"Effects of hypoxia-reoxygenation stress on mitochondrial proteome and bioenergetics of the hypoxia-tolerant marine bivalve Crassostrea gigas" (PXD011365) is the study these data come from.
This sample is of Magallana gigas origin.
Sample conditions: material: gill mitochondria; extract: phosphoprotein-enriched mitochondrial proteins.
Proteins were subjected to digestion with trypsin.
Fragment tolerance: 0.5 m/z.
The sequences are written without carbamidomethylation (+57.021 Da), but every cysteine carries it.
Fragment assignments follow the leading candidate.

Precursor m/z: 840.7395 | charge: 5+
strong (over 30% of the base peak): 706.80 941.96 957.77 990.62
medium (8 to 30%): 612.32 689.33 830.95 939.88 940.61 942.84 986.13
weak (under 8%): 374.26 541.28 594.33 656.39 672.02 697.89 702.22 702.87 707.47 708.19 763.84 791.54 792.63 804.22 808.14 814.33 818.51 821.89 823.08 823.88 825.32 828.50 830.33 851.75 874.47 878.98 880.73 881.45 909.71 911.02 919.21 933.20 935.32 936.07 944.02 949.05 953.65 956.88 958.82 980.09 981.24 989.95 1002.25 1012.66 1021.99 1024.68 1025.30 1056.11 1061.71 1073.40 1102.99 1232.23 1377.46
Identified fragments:
702.22 → y(6)
1073.40 → y(10)
941.96 → y(26)^3+
374.26 → b(3) +NQM
1377.46 → b(12)
689.33 → b(6) or b(12)^2+
First choice: NQMADEDSKENDPSSSNQQEEDHGSTEHAEGNPEDVDK [high, 90%]
Modified residues: none | Molecular formula: C163H247N51O78S | Monoisotopic mass: 4198.6650 Da | Explained intensity: 18% | Cleavages seen: 4 of 37 | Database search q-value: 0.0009 | Precursor neutral mass: 4198.661 Da | Order not fixed by the main ion series: N1-M3, A4-D12, P13-H28, A29-N32, P33-K38